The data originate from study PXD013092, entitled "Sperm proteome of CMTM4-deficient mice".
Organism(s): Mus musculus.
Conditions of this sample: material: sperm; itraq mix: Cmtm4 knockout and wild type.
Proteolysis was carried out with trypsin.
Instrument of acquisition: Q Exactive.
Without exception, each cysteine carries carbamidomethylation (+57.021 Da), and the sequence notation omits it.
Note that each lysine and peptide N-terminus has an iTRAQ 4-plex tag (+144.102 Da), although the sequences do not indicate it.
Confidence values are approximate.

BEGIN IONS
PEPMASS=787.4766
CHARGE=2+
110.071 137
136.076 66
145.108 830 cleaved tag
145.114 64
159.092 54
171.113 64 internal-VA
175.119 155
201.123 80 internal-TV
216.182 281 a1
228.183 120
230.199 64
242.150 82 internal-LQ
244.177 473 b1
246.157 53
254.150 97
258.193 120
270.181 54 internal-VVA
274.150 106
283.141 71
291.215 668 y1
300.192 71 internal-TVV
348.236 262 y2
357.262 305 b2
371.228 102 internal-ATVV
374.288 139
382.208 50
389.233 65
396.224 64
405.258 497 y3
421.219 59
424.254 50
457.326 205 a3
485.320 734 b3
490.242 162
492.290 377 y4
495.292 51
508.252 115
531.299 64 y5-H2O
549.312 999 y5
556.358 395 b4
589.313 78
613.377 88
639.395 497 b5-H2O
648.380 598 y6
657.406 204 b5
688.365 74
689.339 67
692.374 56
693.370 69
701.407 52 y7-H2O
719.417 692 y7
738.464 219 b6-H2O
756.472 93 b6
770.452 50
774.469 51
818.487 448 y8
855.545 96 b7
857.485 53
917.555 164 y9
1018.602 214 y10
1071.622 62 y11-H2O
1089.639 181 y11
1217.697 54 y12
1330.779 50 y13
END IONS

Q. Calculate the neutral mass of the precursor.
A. In daltons, 1572.939, from (m/z − 1.00728) × 2.

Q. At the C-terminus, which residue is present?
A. K (lysine).

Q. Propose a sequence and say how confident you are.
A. VLQATVVAVGSGGK
Probability correct: 99%

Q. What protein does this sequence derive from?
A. 10 kDa heat shock protein, mitochondrial (Hspe1, Q64433), residues 41 to 54; the same sequence is also encoded elsewhere (other genes: 1).